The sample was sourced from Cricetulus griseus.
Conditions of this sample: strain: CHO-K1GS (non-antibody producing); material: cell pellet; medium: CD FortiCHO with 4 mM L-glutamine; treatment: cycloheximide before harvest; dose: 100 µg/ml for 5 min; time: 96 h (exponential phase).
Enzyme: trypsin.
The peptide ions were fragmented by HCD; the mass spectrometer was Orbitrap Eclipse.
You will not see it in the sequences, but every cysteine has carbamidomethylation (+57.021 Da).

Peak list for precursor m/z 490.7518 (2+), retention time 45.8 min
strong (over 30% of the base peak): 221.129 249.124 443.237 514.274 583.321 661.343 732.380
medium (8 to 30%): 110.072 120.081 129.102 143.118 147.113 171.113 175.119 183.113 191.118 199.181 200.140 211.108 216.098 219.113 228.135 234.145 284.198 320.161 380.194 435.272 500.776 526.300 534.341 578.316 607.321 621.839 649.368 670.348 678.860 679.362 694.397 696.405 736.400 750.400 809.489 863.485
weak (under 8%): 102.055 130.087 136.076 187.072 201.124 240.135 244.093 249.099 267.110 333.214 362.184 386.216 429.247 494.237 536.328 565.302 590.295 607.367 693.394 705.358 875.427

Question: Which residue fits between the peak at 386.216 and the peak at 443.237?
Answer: The observed gap, 57.021, agrees with the residue mass of glycine (G), 57.021.

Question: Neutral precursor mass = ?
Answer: Taking the proton mass 1.00728 off the m/z and then multiplying by 2 gives 979.489 Da.

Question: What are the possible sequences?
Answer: TFAFAGPNR
Est. probability: 0.99
Competing matches: nothing close

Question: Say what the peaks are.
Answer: 120.081 (immonium F) | 175.119 (y1) | 221.129 (a2) | 249.124 (b2) | 320.161 (b3) | 386.216 (y3) | 443.237 (y4) | 514.274 (y5) | 661.343 (y6) | 732.380 (y7)
Probably co-isolated: LNLEHIATSSAVSK [z=3] - 147.113 (y1) | 228.135 (b2) | 234.145 (y2) | 333.214 (y3) | 578.316 (y6) | 607.321 (b5) | 679.362 (y7) | 750.400 (y8) | 863.485 (y9)